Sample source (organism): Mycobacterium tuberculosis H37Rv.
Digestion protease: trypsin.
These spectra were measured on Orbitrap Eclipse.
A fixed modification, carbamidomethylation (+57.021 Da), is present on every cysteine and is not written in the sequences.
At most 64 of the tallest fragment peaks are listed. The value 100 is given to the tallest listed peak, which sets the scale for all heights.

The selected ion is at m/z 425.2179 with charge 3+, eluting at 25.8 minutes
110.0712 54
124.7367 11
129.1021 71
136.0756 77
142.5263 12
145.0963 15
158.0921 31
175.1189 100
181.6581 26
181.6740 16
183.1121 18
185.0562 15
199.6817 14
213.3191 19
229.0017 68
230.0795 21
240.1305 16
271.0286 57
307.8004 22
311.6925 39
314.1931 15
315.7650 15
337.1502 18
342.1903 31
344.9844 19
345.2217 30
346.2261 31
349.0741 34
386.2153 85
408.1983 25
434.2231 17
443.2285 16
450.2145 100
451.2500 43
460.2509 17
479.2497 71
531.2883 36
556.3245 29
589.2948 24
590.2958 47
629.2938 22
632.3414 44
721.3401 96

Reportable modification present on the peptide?
No.

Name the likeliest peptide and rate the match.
{"RANHYTELNR": 0.98}

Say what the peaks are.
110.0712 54 Imm-H
124.7367 11 unassigned
129.1021 71 unassigned
136.0756 77 Imm-Y
142.5263 12 unassigned
145.0963 15 unassigned
158.0921 31 y(1)-17
175.1189 100 y(1)
181.6581 26 unassigned
181.6740 16 unassigned
183.1121 18 unassigned
185.0562 15 unassigned
199.6817 14 unassigned
213.3191 19 unassigned
229.0017 68 unassigned
230.0795 21 unassigned
240.1305 16 b(4)^2
271.0286 57 unassigned
307.8004 22 unassigned
311.6925 39 unassigned
314.1931 15 a(3)
315.7650 15 unassigned
337.1502 18 unassigned
342.1903 31 b(3)
344.9844 19 unassigned
345.2217 30 unassigned
346.2261 31 unassigned
349.0741 34 unassigned
386.2153 85 unassigned
408.1983 25 unassigned
434.2231 17 unassigned
443.2285 16 unassigned
450.2145 100 unassigned
451.2500 43 unassigned
460.2509 17 unassigned
479.2497 71 b(4)
531.2883 36 y(4)
556.3245 29 unassigned
589.2948 24 unassigned
590.2958 47 unassigned
629.2938 22 unassigned
632.3414 44 y(5)
721.3401 96 unassigned